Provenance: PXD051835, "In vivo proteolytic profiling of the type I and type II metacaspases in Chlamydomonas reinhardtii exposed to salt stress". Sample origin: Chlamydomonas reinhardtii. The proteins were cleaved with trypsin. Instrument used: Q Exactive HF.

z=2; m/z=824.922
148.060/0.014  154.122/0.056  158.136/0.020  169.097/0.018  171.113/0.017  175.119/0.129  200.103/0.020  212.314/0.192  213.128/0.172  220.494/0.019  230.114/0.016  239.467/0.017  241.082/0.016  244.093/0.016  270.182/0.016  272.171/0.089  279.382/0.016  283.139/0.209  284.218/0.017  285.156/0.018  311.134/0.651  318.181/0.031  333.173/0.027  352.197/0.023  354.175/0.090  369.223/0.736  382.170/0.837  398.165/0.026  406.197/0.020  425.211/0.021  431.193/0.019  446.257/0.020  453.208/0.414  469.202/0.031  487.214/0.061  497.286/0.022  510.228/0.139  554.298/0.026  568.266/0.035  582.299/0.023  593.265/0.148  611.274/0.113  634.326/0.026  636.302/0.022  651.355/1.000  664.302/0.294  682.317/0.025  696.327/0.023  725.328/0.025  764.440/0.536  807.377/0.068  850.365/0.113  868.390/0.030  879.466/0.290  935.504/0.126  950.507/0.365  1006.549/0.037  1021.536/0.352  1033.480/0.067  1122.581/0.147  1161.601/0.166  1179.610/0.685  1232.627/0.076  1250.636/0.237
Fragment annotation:
175.119,y1
272.171,y2
369.223,y3
497.286,y4
554.298,y5
651.355,y6
764.440,y7
879.466,y8
950.507,y9
1021.536,y10
1122.581,y11
1179.610,y12
1250.636,y13
200.103,b2
352.197,y3-NH3
634.326,y6-NH3
1161.601,y12-H2O
1232.627,y13-H2O
311.134,b4-NH3
382.170,b5-NH3
453.208,b6-NH3
510.228,b7-NH3
611.274,b8-NH3
682.317,b9-NH3
868.390,b11-NH3
230.114,AGT internal
283.139,PGQ internal
Top candidate: QAGAAAGTAADLPGQPPR (very strong)
Formula: C69H113N23O24; Calculated mass: 1647.8329 Da; Explained intensity: 79%; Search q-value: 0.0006